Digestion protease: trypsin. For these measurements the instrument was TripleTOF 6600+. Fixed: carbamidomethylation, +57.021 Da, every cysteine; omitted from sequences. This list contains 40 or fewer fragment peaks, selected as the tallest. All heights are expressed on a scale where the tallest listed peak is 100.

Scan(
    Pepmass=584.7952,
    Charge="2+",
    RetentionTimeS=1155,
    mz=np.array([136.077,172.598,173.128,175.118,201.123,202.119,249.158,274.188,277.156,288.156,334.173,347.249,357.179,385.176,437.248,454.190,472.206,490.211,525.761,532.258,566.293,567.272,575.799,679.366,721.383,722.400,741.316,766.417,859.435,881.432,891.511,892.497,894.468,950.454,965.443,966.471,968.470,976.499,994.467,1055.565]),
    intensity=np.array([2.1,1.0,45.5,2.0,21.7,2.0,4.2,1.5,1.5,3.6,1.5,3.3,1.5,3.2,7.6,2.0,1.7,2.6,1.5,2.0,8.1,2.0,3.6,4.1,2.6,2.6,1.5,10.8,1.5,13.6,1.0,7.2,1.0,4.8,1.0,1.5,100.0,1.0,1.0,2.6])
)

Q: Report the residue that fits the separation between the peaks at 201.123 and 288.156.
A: A difference of 87.033 is observed; it matches serine (S), residue mass 87.032.

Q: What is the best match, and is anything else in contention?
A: SISDSLEYVR (near certain, 99%)

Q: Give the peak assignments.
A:
mz,ion
136.077,imm Y
173.128,a2
175.118,y1
201.123,b2
274.188,y2
288.156,b3
385.176,b4-H2O
437.248,y3
472.206,b5-H2O
490.211,b5
566.293,y4
575.799,prec-H2O^2+
679.366,y5
766.417,y6
881.432,y7
950.454,y8-H2O
966.471,a9
968.470,y8
994.467,b9

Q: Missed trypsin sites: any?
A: No, none.

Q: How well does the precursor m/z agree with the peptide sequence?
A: Against the calculated m/z of 584.7959, the error is -1.1 ppm.

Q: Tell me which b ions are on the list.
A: b2, b3, b5 and b9.

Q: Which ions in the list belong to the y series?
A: y1, y2, y3, y4, y5, y6, y7 and y8.